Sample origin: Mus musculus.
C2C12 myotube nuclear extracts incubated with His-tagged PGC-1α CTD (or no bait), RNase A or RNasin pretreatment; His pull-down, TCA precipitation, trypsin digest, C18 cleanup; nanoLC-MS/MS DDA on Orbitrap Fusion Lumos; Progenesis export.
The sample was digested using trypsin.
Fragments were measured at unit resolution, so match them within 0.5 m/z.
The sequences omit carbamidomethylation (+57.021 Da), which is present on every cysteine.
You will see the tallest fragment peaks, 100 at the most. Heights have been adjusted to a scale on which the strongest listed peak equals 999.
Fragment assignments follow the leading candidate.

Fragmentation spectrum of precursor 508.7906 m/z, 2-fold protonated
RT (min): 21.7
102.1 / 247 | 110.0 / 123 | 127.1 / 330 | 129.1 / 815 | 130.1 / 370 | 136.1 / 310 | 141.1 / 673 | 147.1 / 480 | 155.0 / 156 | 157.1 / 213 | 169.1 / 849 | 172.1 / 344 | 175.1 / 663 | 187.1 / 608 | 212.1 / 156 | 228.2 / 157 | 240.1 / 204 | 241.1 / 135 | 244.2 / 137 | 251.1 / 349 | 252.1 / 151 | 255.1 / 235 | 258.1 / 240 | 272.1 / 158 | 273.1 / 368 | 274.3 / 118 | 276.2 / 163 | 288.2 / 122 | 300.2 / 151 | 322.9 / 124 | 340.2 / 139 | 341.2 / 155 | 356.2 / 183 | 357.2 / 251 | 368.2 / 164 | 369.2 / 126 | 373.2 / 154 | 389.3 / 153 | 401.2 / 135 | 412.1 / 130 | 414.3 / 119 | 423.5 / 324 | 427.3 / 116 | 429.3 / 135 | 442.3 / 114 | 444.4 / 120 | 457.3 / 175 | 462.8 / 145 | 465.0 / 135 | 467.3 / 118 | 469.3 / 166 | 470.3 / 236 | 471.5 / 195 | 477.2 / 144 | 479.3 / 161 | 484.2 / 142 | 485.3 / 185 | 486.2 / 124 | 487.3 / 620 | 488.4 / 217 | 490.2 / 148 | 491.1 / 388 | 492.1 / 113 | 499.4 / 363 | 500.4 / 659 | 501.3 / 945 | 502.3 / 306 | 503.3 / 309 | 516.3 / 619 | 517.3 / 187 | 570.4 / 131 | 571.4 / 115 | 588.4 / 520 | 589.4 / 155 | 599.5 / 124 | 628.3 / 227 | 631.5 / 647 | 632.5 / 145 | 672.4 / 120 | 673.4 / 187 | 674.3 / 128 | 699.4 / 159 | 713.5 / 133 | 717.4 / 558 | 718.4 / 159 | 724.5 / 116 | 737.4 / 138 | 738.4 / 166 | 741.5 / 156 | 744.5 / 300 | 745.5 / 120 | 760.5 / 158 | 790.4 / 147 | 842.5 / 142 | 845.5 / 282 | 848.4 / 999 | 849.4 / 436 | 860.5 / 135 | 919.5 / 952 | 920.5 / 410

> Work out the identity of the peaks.
129.1 y1-H2O | 631.5 y5 | 147.1 y1 | 273.1 b3 | 172.1 b2 | 423.5 y7 2+ | 503.3 y4 | 744.5 y6 | 845.5 y7 | 255.1 b3-H2O | 628.3 b6 | 368.2 b4-H2O | 276.2 y2 | 155.0 b2-NH3 | 741.5 b7 | 389.3 y3 | 632.5 y5 iso1 | 745.5 y6 iso1 | 724.5 b7-NH3

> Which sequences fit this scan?
GNTLKNIEK
Est. probability: 0.99

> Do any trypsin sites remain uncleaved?
Missed cleavages: 1; C-terminal to K5.